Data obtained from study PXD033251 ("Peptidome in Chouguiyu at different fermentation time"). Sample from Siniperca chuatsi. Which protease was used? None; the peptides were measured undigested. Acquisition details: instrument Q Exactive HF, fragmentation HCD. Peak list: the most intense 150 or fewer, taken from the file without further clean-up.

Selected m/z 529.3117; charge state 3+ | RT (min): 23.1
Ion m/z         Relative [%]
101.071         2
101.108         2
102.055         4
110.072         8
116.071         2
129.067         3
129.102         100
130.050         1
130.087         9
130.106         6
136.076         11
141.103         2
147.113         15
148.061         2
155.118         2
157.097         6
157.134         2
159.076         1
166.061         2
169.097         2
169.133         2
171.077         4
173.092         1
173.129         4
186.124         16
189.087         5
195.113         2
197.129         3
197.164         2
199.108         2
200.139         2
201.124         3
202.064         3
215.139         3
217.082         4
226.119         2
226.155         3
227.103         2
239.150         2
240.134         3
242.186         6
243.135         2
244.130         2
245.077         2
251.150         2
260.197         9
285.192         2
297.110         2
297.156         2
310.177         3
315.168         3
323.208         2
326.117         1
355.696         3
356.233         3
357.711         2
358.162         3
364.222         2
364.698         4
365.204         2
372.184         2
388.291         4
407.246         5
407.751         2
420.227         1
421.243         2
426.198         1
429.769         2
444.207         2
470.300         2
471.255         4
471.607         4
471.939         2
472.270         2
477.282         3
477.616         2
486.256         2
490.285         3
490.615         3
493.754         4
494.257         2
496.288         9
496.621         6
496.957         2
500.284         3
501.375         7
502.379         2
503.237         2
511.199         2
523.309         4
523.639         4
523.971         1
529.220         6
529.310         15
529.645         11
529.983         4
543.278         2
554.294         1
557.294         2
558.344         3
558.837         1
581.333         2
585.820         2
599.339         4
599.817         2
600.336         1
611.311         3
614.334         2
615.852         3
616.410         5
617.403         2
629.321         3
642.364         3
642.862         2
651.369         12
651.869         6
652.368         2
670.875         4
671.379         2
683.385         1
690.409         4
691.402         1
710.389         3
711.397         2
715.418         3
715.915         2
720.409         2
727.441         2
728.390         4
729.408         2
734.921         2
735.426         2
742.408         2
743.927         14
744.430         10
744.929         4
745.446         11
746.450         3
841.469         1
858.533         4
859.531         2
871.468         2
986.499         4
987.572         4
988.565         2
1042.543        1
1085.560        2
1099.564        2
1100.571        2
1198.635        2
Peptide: VGKADKEIEDLKIK 0.99
Modifications: none; Elemental formula: C70H124N18O23; Error: +2.9 ppm; Bonds covered: 13 of 13; From protein: Troponin I (B9VJM2); Residues: 82-95; Neutral mass: 1584.913 Da
Matched peaks: 101.11 = immonium K, 102.06 = immonium E, 129.10 = a2, 130.09 = y1-NH3, 130.11 = a2 iso1, 147.11 = y1, 157.10 = b2, 186.12 = int(GK), 200.14 = int(KA), 215.14 = int(EI-CO), 217.08 = int(ED-CO), 242.19 = y2-H2O, 243.14 = int(EI), 244.13 = int(DK), 245.08 = int(ED), 260.20 = y2, 285.19 = b3, 315.17 = int(KAD), 355.70 = b7-H2O(2+), 356.23 = b4, 358.16 = int(IED), 364.22 = y6-H2O(2+), 364.70 = b7(2+), 388.29 = y3, 421.24 = b8(2+), 429.77 = y7(2+), 444.21 = int(ADKE), 470.30 = int(DLKI), 471.26 = b5, 477.28 = y12(3+), 477.62 = y12(3+) iso1, 486.26 = int(DKEI), 496.29 = y13(3+), 496.62 = y13(3+) iso1, 496.96 = y13(3+) iso2, 501.38 = y4, 502.38 = y4 iso1, 523.31 = precursor-H2O(3+), 523.64 = precursor-H2O(3+) iso1, 523.97 = precursor-H2O(3+) iso2, 529.31 = precursor(3+), 529.65 = precursor(3+) iso1, 529.98 = precursor(3+) iso2, 543.28 = b10(2+), 558.34 = y9(2+), 581.33 = b6-H2O, 599.82 = b11(2+), 615.85 = y10(2+), 616.41 = y5, 642.36 = y11-H2O(2+), 642.86 = y11-H2O(2+) iso1, 651.37 = y11(2+), 651.87 = y11(2+) iso1, 652.37 = y11(2+) iso2, 710.39 = b7-H2O, 711.40 = b7-H2O iso1, 715.42 = y12(2+), 715.92 = y12(2+) iso1, 720.41 = b13(2+), 727.44 = y6-H2O, 728.39 = b7, 734.92 = y13-H2O(2+), 735.43 = y13-H2O(2+) iso1, 743.93 = y13(2+), 744.43 = y13(2+) iso1, 744.93 = y13(2+) iso2, 745.45 = y6, 746.45 = y6 iso1, 841.47 = b8, 858.53 = y7, 859.53 = y7 iso1, 987.57 = y8, 1085.56 = b10, 1198.64 = b11